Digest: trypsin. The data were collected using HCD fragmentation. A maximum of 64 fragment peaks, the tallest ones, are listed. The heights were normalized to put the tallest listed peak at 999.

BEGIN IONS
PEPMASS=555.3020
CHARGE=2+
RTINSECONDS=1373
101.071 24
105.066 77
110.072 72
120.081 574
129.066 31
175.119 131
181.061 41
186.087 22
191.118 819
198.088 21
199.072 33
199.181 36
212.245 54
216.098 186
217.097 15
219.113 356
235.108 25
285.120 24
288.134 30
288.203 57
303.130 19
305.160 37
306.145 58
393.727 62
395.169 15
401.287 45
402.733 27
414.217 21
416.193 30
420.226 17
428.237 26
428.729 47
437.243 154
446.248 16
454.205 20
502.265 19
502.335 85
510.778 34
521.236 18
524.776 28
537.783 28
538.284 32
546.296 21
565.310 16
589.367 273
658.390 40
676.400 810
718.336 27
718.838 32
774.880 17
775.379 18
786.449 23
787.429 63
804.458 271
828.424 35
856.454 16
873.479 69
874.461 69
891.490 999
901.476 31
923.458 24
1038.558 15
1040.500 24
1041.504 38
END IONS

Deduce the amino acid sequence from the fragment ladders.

For the precursor at m/z 555.3020 in charge state 2+, the neutral mass is 1108.589 Da.

For the y series, read from the C-terminus and start from water plus a proton (19.018):
y1 175.119: +156.101 = R
y2 288.203: +113.084 = L/I
y3 401.287: +113.084 = L/I
y4 502.335: +101.048 = T
y5 589.367: +87.032 = S
y6 676.400: +87.033 = S
y7 804.458: +128.058 = Q
y8 891.490: +87.032 = S
y9 1038.558: +147.068 = F
Last y ion to whole peptide (MH+): 71.04 = A

The b-ion series, read from the N-terminus, with a start of 1.007 (one proton):
b2 219.113: +218.106 = a gap that fits A + F (order open)
b3 306.145: +87.032 = S
b5 521.236: +215.091 = a gap that fits N + T, or Q + S (order open)

For the matched peptide, AFSQSSTLIR, the calculated mass is 1108.588 Da. The mass differences alone cannot distinguish L from I.

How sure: confident
Explained peaks:
y8 891.490
a2 191.118
y6 676.400
imm. F 120.081
b2 219.113
y5 589.367
y7 804.458
internal SQ 216.098
y8-H2O++ 437.243
y1 175.119
y4 502.335
y8-H2O 873.479
y8-NH3 874.461
y7-NH3 787.429
y7-H2O++ 393.727
b3 306.145
y2 288.203
y3 401.287
y6-H2O 658.390
y9-H2O++ 510.778
b3-H2O 288.134
b4-H2O 416.193
y7++ 402.733
internal FS 235.108
internal SQS-H2O 285.120
imm. Q 101.071
y7-H2O 786.449
precursor-H2O++ 546.296
internal SQ-H2O 198.088
internal SQS 303.130
b5 521.236
y8++ 446.248
y9 1038.558
internal FS-H2O 217.097